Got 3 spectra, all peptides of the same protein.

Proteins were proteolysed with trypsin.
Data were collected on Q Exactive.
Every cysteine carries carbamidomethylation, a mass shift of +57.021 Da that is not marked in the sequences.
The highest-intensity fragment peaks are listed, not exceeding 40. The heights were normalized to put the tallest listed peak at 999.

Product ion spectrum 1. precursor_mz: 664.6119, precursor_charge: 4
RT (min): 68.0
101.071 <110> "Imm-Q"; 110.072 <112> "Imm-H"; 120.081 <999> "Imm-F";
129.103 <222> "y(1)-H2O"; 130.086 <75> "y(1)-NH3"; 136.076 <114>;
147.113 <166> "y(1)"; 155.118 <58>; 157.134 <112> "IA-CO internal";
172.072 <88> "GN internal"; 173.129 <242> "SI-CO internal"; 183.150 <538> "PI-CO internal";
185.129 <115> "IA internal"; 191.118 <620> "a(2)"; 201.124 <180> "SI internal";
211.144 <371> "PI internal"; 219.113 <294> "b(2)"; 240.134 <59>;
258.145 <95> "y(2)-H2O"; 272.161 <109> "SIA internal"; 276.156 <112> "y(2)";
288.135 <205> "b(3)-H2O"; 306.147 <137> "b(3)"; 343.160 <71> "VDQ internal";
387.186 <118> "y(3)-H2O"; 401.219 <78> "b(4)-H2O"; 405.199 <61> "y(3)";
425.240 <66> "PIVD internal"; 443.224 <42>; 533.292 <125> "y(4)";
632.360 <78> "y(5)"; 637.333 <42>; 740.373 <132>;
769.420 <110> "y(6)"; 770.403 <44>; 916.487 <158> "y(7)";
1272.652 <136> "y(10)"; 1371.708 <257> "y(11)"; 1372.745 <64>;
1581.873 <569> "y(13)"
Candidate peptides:
1. AFSIALGNQTAPIVDQLFHVKEEK, secure

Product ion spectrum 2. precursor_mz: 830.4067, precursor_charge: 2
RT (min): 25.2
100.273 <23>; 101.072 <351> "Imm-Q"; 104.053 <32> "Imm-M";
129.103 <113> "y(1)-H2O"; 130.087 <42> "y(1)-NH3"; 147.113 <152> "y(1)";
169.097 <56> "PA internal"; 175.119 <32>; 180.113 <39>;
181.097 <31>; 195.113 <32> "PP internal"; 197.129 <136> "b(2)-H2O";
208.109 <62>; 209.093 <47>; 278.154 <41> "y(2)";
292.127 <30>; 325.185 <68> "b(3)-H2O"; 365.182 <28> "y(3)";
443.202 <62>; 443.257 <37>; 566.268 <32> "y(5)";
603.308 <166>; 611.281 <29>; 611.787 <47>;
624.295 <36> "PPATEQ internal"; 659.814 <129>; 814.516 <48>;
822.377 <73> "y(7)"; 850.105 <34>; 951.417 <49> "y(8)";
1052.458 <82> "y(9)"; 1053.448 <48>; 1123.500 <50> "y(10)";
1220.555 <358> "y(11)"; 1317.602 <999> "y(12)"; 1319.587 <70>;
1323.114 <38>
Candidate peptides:
1. ITQPPATEQQNSSMK, secure

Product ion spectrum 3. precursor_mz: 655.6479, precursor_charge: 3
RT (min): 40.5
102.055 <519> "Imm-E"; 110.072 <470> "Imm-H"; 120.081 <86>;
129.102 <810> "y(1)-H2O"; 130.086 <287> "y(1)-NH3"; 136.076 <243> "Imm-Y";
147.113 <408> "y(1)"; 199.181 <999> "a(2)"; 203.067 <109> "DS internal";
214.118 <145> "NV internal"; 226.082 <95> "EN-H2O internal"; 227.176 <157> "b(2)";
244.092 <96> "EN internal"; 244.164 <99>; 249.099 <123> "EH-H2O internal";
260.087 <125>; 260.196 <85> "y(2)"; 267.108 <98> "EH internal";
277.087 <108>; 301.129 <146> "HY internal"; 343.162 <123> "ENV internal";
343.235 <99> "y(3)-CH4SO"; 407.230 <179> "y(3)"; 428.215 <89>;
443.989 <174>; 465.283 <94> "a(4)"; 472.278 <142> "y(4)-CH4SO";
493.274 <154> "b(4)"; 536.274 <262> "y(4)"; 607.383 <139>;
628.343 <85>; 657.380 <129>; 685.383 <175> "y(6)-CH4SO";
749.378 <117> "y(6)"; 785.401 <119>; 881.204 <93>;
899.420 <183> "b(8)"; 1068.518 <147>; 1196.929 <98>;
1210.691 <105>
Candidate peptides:
1. LLEHYGADSTENVEM[Oxidation]IK, secure

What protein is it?
Membrane protein insertase YidC (yidC, A0A0B7GU02, Treponema phagedenis).

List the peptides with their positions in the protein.
LLEHYGADSTENVEMIK (110-126), AFSIALGNQTAPIVDQLFHVKEEK (134-157), ITQPPATEQQNSSMK (532-546).

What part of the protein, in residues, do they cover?
Coverage 9% (56/609 residues).